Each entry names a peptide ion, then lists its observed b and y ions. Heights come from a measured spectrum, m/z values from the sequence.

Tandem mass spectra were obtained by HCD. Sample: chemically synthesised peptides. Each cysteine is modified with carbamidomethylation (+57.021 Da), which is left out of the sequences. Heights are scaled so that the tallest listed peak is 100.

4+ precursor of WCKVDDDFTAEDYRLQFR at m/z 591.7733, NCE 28
175.119[2%] [y1]
345.157[1%] [b5 2+]
347.117[4%] [b2]
402.671[2%] [b6 2+]
433.554[2%] [y10 3+]
441.751[72%] [y6 2+]
460.184[6%] [b7 2+]
482.577[1%] [y11 3+]
499.264[11%] [y7 2+]
533.719[2%] [b8 2+]
563.330[2%] [y4]
563.786[29%] [y8 2+]
574.281[2%] [b4]
584.242[2%] [b9 2+]
599.304[81%] [y9 2+]
649.828[100%] [y10 2+]
673.325[6%] [y16 3+]
689.308[2%] [b5]
723.362[26%] [y11 2+]
726.669[24%] [y17 3+]
780.876[10%] [y12 2+]
804.334[3%] [b6]
838.389[7%] [y13 2+]
895.903[10%] [y14 2+]
919.361[9%] [b7]
945.437[12%] [y15 2+]
1066.430[3%] [b8]

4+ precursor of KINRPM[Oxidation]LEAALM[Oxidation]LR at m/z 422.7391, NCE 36
175.119[64%] [y1]
242.186[2%] [b2]
274.665[8%] [y4 2+]
288.203[74%] [y2]
305.195[2%] [b5 2+]
378.713[21%] [b6 2+]
435.238[100%] [y3]
499.776[46%] [b8 2+]
512.330[6%] [b4]
535.295[47%] [b9 2+]
548.323[35%] [y4]
570.813[15%] [b10 2+]
619.360[6%] [y5]
756.419[5%] [b6]
869.503[2%] [b7]
998.545[6%] [b8]
1069.582[6%] [b9]
1140.619[5%] [b10]

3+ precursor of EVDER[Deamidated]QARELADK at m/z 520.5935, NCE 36
147.113[100%] [y1]
229.118[8%] [b2]
262.140[71%] [y2]
333.177[39%] [y3]
366.206[10%] [y6 2+]
401.725[34%] [y7 2+]
446.261[18%] [y4]
465.754[68%] [y8 2+]
544.296[18%] [y9 2+]
575.304[8%] [y5]
608.818[16%] [y10 2+]
630.273[5%] [b5]
649.820[7%] [b11 2+]
666.331[34%] [y11 2+]
715.865[2%] [y12 2+]
731.405[9%] [y6]
802.442[23%] [y7]
930.500[28%] [y8]

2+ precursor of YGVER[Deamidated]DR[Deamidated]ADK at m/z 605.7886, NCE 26
147.113[14%] [y1]
221.092[56%] [b2]
262.140[17%] [y2]
320.160[31%] [b3]
333.177[25%] [y3]
446.212[5%] [y7 2+]
449.203[24%] [b4]
490.262[12%] [y4]
495.746[16%] [y8 2+]
524.257[4%] [y9 2+]
605.289[74%] [y5]
606.288[100%] [b5]
721.315[6%] [b6]
762.374[22%] [y6]
891.417[39%] [y7]
990.485[9%] [y8]
1047.506[16%] [y9]
1064.464[3%] [b9]

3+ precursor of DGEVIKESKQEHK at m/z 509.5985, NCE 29
147.113[16%] [y1]
173.056[27%] [b2]
284.172[6%] [y2]
302.098[52%] [b3]
378.704[30%] [y6 2+]
401.167[19%] [b4]
443.225[5%] [y7 2+]
507.272[40%] [y8 2+]
514.251[6%] [b5]
541.273[5%] [y4]
563.814[71%] [y9 2+]
613.349[100%] [y10 2+]
622.312[14%] [b11 2+]
669.368[7%] [y5]
677.870[37%] [y11 2+]
690.841[21%] [b12 2+]
706.381[6%] [y12 2+]
756.400[5%] [y6]
771.388[6%] [b7]
885.442[12%] [y7]

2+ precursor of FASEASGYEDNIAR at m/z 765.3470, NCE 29
175.119[7%] [y1]
219.113[34%] [b2]
246.156[10%] [y2]
306.145[12%] [b3]
435.187[9%] [b4]
473.283[15%] [y4]
506.225[5%] [b5]
548.257[3%] [y10 2+]
588.310[14%] [y5]
656.294[3%] [y12 2+]
717.353[27%] [y6]
880.416[20%] [y7]
937.437[74%] [y8]
1024.469[100%] [y9]
1095.506[72%] [y10]
1224.549[18%] [y11]
1311.581[37%] [y12]
1382.618[5%] [y13]